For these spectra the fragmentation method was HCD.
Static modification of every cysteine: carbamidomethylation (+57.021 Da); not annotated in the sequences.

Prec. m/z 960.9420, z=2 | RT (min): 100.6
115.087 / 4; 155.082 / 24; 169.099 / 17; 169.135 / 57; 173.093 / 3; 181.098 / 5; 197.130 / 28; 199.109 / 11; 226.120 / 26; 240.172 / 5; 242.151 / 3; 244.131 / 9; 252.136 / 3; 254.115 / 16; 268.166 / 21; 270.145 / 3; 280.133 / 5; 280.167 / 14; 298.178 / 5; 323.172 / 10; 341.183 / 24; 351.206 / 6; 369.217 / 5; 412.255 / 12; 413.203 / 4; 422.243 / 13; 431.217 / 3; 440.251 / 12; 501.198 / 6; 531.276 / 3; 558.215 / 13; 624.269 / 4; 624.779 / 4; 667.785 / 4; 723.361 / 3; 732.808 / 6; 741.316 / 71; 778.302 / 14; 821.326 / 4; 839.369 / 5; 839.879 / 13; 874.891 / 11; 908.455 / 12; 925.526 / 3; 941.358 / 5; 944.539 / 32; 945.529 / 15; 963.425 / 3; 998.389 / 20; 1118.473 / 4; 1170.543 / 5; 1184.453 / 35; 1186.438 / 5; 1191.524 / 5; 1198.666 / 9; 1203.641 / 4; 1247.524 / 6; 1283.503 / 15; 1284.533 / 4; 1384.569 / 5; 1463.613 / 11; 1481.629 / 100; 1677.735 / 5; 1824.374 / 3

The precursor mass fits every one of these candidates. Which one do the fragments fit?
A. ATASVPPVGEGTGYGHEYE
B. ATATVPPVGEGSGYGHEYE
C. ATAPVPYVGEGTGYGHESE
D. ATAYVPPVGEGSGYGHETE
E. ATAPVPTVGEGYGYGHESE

E: ATAPVPTVGEGYGYGHESE.

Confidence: 99%
Matched peaks: 155.08: b2-H2O+, 169.10: internal-AP, 169.14: internal-PV-CO, 173.09: b2+, 181.10: internal-PT-H2O, 197.13: internal-PV, 199.11: internal-PT, 226.12: b3-H2O+, 244.13: b3+, 252.14: internal-TAP-H2O, 268.17: internal-APV, 270.15: internal-TAP, 280.17: internal-VPT-H2O, 298.18: internal-VPT, 323.17: b4-H2O+, 341.18: b4+, 369.22: internal-TAPV, 412.26: a5+, 422.24: b5-H2O+, 440.25: b5+, 501.20: y4+, 558.22: y5+, 741.32: y14++, 778.30: y7+, 839.37: y16++, 874.89: y17++, 941.36: y8+, 998.39: y9+, 1184.45: y11+, 1283.50: y12+, 1384.57: y13+, 1463.61: y14-H2O+, 1481.63: y14+, 1677.74: y16+